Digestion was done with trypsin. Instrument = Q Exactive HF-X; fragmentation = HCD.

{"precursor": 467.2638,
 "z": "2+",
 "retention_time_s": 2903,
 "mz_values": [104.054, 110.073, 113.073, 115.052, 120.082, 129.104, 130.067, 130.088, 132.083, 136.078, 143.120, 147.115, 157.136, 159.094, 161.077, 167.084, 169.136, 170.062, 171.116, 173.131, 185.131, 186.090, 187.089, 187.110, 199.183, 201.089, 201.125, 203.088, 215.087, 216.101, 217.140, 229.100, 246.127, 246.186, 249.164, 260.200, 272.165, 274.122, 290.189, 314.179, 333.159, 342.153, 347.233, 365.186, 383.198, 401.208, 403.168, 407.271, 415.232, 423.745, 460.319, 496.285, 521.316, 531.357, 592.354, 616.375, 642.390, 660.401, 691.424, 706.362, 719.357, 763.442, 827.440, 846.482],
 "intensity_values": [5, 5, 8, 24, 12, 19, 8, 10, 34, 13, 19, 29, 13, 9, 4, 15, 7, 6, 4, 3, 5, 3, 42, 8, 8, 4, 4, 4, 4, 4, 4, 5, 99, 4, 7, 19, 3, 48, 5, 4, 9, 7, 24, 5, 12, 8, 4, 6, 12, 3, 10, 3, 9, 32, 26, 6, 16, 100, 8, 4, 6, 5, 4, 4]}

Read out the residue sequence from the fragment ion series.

The precursor has m/z 467.2638 and charge 2+, which gives a neutral mass of 932.513 Da.

From a start of water plus a proton (19.018), the y ions read from the C-terminal end:
y1 147.115: +128.097 = K
y2 260.200: +113.085 = L/I
y3 347.233: +87.033 = S
y4 460.319: +113.086 = L/I
y5 531.357: +71.038 = A
y6 660.401: +129.044 = E
y7 846.482: +186.081 = W
What is left from the last y ion to MH+: 87.04 = S

b series (read from the N-terminus; start 1.007, a proton):
b2 274.122: +273.115 = perhaps C(+57.02) + L/I, or S + W (order unknown)
b3 403.168: +129.046 = E

Match = SWEALSLK, mass (calc.) = 932.497 Da. Note that the steps do not separate L from I.

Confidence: 0.99
Peak annotations: y1-H2O at 129.104, y1-NH3 at 130.088, y1 at 147.115, int AL-CO at 157.136, imm(W) at 159.094, int LS-CO at 173.131, int AL at 185.131, int EA at 201.089, int LS at 201.125, a2 at 246.127, y2 at 260.200, int ALS at 272.165, b2 at 274.122, y3 at 347.233, int EALS at 401.208, b3 at 403.168, y7-NH3^2 at 415.232, y7^2 at 423.745, y4 at 460.319, y5 at 531.357, y6-H2O at 642.390, y6 at 660.401, y7 at 846.482